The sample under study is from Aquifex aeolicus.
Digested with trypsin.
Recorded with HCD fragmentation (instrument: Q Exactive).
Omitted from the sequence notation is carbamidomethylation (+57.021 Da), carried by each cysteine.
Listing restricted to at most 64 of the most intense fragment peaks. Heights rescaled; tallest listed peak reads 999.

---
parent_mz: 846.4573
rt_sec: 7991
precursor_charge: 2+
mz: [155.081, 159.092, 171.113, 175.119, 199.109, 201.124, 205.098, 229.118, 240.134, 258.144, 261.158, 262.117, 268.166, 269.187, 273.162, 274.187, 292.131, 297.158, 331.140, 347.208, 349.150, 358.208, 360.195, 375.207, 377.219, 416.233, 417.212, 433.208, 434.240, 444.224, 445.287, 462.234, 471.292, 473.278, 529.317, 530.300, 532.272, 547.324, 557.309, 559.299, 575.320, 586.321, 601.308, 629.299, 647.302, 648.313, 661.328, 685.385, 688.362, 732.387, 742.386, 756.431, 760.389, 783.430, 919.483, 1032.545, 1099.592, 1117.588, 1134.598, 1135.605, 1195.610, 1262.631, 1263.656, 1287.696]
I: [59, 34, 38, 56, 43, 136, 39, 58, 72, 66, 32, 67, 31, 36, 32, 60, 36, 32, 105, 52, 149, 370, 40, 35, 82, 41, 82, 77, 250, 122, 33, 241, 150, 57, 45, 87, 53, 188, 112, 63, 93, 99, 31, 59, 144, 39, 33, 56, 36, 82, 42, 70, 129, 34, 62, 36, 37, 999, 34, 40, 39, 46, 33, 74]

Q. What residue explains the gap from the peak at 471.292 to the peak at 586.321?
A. Observed 115.029, residue mass 115.027, matched to aspartate (D).

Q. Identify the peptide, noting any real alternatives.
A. LSGFGIPTYAVDLPGGK
Estimated probability: 0.99
Next best: nothing close

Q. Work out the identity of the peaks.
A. internal PG 155.081, internal GI 171.113, internal PT 199.109, b2 201.124, internal GF 205.098, internal DL 229.118, b3-H2O 240.134, b3 258.144, y3 261.158, internal GFG 262.117, internal GIP 268.166, internal SGF 292.131, internal SGFG 349.150, y4 358.208, internal PTYA 433.208, a5 434.240, b5-H2O 444.224, b5 462.234, y5 471.292, a6 547.324, b6-H2O 557.309, y11++ 559.299, b6 575.320, y6 586.321, internal PTYAVD 647.302, y7 685.385, y8 756.431, y9 919.483, y11-H2O 1099.592, y11 1117.588, y13 1287.696

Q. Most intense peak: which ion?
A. You are looking at y11 at m/z 1117.588, which corresponds to the last 11 residues (PTYAVDLPGGK), charge 1+.

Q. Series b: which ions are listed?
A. b2, b3, b5 and b6.